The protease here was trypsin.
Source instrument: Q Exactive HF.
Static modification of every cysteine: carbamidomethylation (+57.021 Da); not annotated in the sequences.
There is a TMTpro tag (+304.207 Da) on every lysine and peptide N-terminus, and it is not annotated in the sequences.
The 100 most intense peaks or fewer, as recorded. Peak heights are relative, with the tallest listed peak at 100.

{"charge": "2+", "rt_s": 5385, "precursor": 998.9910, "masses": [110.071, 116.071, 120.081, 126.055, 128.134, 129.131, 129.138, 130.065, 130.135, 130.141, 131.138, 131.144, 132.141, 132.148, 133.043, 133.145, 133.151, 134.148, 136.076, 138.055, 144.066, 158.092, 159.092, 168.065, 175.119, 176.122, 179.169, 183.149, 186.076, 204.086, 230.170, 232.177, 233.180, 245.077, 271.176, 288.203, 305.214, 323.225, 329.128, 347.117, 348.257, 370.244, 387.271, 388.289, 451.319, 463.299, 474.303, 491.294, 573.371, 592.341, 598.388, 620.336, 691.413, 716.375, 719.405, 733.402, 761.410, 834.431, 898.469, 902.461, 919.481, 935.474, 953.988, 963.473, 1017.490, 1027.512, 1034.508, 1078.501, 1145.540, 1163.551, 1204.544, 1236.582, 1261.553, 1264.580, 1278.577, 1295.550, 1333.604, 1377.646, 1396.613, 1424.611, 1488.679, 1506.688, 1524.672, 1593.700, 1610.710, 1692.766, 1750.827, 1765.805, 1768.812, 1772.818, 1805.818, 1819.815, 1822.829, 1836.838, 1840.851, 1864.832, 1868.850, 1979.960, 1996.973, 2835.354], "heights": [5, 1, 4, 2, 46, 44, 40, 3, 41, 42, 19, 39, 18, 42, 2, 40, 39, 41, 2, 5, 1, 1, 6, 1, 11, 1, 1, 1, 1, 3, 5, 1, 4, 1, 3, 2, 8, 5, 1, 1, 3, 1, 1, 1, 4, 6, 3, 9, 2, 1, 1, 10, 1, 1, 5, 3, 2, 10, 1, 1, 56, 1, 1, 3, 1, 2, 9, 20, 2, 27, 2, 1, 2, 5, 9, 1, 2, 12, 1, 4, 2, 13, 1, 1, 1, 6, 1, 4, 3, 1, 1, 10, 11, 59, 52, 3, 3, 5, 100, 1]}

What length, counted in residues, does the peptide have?
The peptide is 13 residues long.

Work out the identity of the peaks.
mz,ion
175.119,y1 +R
288.203,y2 +L
387.271,y3 +V
474.303,y4 +S
573.371,y5 +V
733.402,y6 +C
919.481,y7 +W
1034.508,y8 +D
1163.551,y9 +E
1278.577,y10 +D
1377.646,y11 +V
1506.688,y12 +E
491.294,b1 +W
620.336,b2 +E
719.405,b3 +V
834.431,b4 +D
963.473,b5 +E
1078.501,b6 +D
1264.580,b7 +W
1424.611,b8 +C
1610.710,b10 +VS
158.092,y1-NH3
271.176,y2-NH3
370.244,y3-NH3
716.375,y6-NH3
902.461,y7-NH3
1017.490,y8-NH3
1145.540,y9-H2O
1261.553,y10-NH3
1488.679,y12-H2O
463.299,a1
592.341,a2
691.413,a3
935.474,a5
1236.582,a7
1396.613,a8
1996.973,prec
245.077,int. DE
347.117,int. WC
133.043,imm C(cam)
159.092,imm W
305.214,tag ion
128.134,tag reporter
129.131,tag reporter
129.138,tag reporter
130.135,tag reporter
130.141,tag reporter
131.138,tag reporter
131.144,tag reporter
132.141,tag reporter
132.148,tag reporter
133.145,tag reporter
133.151,tag reporter
134.148,tag reporter
176.122,y1+i

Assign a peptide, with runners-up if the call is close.
WEVDEDWCVSVLR, probability 99%

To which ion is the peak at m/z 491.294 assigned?
It is b1 at m/z 491.294: the first residue (W), charge 1+.

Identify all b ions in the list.
b1, b2, b3, b4, b5, b6, b7, b8 and b10.